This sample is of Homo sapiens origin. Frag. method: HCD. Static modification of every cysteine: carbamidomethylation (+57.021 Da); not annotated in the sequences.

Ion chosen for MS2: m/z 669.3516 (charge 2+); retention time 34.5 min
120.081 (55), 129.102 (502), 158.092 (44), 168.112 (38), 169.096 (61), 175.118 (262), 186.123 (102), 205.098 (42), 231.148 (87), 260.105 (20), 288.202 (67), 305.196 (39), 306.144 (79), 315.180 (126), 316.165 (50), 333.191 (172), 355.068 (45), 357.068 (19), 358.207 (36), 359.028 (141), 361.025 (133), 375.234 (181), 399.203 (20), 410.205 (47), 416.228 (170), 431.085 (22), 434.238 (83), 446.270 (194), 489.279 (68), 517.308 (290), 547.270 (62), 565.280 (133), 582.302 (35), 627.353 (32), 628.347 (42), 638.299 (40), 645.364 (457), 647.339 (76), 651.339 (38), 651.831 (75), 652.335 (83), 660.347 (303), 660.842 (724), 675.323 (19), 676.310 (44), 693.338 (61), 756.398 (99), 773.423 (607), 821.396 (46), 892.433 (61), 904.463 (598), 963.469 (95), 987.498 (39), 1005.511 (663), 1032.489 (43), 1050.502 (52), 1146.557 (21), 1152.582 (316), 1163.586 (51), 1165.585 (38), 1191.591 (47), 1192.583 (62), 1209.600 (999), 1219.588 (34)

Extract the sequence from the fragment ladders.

At charge 2+, a precursor m/z of 669.3516 gives a neutral mass of 1336.689 Da.

The y-ion series, read from the C-terminus, with a start of 19.018 (water plus a proton):
y1 175.118: +156.100 = R
y2 288.202: +113.084 = L/I
y3 375.234: +87.032 = S
y4 446.270: +71.036 = A
y5 517.308: +71.038 = A
y6 645.364: +128.056 = Q
y7 773.423: +128.059 = Q
y8 904.463: +131.040 = M
y9 1005.511: +101.048 = T
y10 1152.582: +147.071 = F
y11 1209.600: +57.018 = G
Last y ion to MH+: 128.10 = K

b ions, from the N-terminus, starting at a proton (1.007):
b2 186.123: +185.116 = possibly G + K
b3 333.191: +147.068 = F
b4 434.238: +101.047 = T
b5 565.280: +131.042 = M
b6 693.338: +128.058 = Q
b7 821.396: +128.058 = Q
b8 892.433: +71.037 = A
b9 963.469: +71.036 = A
b10 1050.502: +87.033 = S
b11 1163.586: +113.084 = L/I
From the end of the b ladder to the whole peptide (MH+, less water): 156.10 = R

It matches KGFTMQQAASLR, which is 1336.692 Da by calculation. Note that the steps do not separate L from I.

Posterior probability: 0.99
Annotated peaks:
ion	m/z
Imm-F	120.081
y1-NH3	158.092
b2-H2O	168.112
b2-NH3	169.096
y1	175.118
b2	186.123
int GF	205.098
int MQ	260.105
y2	288.202
a3	305.196
int GFT	306.144
b3-H2O	315.180
b3-NH3	316.165
b3	333.191
y3-NH3	358.207
y3	375.234
b4-H2O	416.228
b4	434.238
y4	446.270
y5	517.308
b5-H2O	547.270
b5	565.280
b11^2	582.302
y6-H2O	627.353
y6	645.364
prec-H2O^2	660.347
prec-NH3^2	660.842
b6-H2O	675.323
b6-NH3	676.310
b6	693.338
y7-NH3	756.398
y7	773.423
b7	821.396
b8	892.433
y8	904.463
b9	963.469
y9-H2O	987.498
y9	1005.511
b10-H2O	1032.489
b10	1050.502
b11-NH3	1146.557
y10	1152.582
b11	1163.586
y11-H2O	1191.591
y11-NH3	1192.583
y11	1209.600